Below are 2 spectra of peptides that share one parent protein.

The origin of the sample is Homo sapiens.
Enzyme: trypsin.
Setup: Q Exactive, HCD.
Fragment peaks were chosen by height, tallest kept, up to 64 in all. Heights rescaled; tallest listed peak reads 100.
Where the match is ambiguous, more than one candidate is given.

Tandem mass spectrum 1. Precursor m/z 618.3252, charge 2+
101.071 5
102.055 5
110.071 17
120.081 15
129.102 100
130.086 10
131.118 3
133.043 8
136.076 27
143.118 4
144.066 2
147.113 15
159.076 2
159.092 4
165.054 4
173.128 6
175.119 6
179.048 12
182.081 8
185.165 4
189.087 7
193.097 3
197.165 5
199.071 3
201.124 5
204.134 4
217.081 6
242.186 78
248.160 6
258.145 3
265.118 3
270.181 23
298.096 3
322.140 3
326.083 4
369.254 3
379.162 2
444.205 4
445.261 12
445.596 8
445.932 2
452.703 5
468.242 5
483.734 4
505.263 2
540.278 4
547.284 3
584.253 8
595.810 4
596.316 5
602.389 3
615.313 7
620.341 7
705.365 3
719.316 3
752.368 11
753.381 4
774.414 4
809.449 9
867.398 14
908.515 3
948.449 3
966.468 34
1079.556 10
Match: (+57.02)-VLVDHFGYTK, probability 0.85; or none of these, probability 0.15
Identified fragments:
| m/z | ion |
|---|---|
| 110.071 | H immonium |
| 120.081 | F immonium |
| 129.102 | a1+ |
| 130.086 | y1-NH3+ |
| 136.076 | Y immonium |
| 147.113 | y1+ |
| 242.186 | a2+ |
| 248.160 | y2+ |
| 265.118 | int YT |
| 270.181 | b2+ |
| 322.140 | int GYT |
| 369.254 | b3+ |
| 468.242 | y4+ |
| 483.734 | y8++ |
| 540.278 | y9++ |
| 615.313 | y5+ |
| 752.368 | y6+ |
| 867.398 | y7+ |
| 948.449 | y8-H2O+ |
| 966.468 | y8+ |
| 1079.556 | y9+ |

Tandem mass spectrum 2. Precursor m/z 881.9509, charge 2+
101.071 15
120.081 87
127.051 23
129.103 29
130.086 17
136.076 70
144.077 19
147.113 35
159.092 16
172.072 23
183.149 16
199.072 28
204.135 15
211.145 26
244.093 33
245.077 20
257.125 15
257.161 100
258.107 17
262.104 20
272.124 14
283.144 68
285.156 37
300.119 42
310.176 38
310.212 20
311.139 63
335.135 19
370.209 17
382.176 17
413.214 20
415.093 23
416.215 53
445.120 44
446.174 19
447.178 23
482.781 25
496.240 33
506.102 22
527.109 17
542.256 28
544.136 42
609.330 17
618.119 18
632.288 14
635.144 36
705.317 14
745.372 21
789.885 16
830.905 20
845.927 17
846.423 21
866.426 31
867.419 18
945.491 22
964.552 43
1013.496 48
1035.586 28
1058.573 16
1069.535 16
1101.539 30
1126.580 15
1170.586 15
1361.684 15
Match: (+57.02)-NIQEYLSILTDPDGK, probability 0.90
Identified fragments:
| m/z | ion |
|---|---|
| 101.071 | Q immonium |
| 129.103 | y1-H2O+ |
| 130.086 | y1-NH3+ |
| 136.076 | Y immonium |
| 144.077 | a1+ |
| 147.113 | y1+ |
| 172.072 | b1+ |
| 204.135 | y2+ |
| 257.161 | a2+ |
| 285.156 | b2+ |
| 413.214 | b3+ |
| 416.215 | y4+ |
| 542.256 | b4+ |
| 632.288 | y6+ |
| 705.317 | b5+ |
| 745.372 | y7+ |
| 945.491 | y9+ |
| 1058.573 | y10+ |

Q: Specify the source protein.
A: Apolipoprotein B-100 (APOB, P04114).